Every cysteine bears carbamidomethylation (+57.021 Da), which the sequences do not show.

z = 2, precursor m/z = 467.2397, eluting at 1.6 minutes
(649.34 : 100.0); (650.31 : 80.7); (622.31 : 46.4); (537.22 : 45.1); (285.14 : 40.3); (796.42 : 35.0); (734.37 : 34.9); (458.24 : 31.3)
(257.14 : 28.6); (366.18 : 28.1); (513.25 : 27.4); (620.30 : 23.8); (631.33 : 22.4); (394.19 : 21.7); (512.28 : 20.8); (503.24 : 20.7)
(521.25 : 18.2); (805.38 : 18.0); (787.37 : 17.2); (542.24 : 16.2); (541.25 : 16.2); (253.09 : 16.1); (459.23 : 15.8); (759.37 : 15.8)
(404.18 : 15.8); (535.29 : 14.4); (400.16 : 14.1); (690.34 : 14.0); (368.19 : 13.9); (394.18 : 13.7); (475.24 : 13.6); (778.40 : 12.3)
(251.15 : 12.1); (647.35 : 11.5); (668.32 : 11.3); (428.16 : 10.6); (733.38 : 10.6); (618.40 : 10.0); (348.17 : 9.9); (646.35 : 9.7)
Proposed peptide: HFHDLHK - 99%
Modifications: none; Formula: C43H60N14O10; Theoretical neutral mass: 932.4617 Da; Precursor error: +3.4 ppm; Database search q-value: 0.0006
Annotated peaks:
* 512.28 = y4
* 649.34 = y5
* 796.42 = y6
* 285.14 = b2
* 537.22 = b4
* 650.31 = b5
* 787.37 = b6
* 394.19 = b6++
* 631.33 = y5-H2O
* 778.40 = y6-H2O
* 404.18 = b3-H2O
* 257.14 = a2
* 622.31 = a5
* 759.37 = a6
* 458.24 = precursor-H2O++
* 251.15 = LH internal
* 253.09 = HD internal
* 400.16 = FHD internal
* 503.24 = HDLH internal
* 513.25 = FHDL internal

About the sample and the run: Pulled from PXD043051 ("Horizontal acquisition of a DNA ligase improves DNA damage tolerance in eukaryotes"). The biological source of the sample is Adineta vaga. Recorded for this sample: material: whole animal soluble protein extract. The peptides result from digestion with trypsin. Instrument = timsTOF Pro.